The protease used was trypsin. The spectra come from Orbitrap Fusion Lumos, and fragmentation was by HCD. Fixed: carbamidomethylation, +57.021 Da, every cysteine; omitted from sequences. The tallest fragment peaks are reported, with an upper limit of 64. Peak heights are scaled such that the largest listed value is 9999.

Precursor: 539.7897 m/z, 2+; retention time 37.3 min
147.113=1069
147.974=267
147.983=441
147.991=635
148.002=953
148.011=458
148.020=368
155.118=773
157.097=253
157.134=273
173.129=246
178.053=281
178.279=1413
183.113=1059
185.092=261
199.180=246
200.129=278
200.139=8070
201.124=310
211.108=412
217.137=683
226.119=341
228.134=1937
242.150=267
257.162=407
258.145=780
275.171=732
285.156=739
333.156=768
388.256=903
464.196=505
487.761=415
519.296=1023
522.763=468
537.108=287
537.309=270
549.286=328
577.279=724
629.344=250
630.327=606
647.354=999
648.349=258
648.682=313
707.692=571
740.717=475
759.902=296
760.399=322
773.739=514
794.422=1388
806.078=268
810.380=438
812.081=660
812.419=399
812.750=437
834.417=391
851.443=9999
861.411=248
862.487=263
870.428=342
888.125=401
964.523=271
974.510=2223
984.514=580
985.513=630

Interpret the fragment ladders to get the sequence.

Precursor (2+) at m/z 539.7897: neutral mass 1077.565 Da.

The y ions, taken from the C-terminus, build up from water plus a proton (19.018):
y1 147.113: +128.095 = K
y2 275.171: +128.058 = Q
y3 388.256: +113.085 = L/I
y4 519.296: +131.040 = M
y5 647.354: +128.058 = Q
y6 794.422: +147.068 = F
y7 851.443: +57.021 = G
y8 964.523: +113.080 = L/I
Whole peptide (MH+) minus the last y ion: 114.05 = N

b ions: N-terminus first, starting mass one proton (1.007):
b2 228.134: +227.127 = tentatively A + R, or L/I + N, or Q + V, order unknown
b3 285.156: +57.022 = G

matched_peptide = NLGFQMLQK; calculated_mass = 1077.564 Da. The masses do not tell L from I, so that choice is not read from the ladders.

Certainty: secure
Peak labels:
m/z 147.113: y1+
m/z 200.139: a2+
m/z 211.108: b2-NH3+
m/z 228.134: b2+
m/z 242.150: int LQ
m/z 257.162: a3+
m/z 258.145: y2-NH3+
m/z 275.171: y2+
m/z 285.156: b3+
m/z 333.156: int GFQ
m/z 388.256: y3+
m/z 464.196: int GFQM
m/z 519.296: y4+
m/z 630.327: y5-NH3+
m/z 647.354: y5+
m/z 794.422: y6+
m/z 834.417: y7-NH3+
m/z 851.443: y7+
m/z 964.523: y8+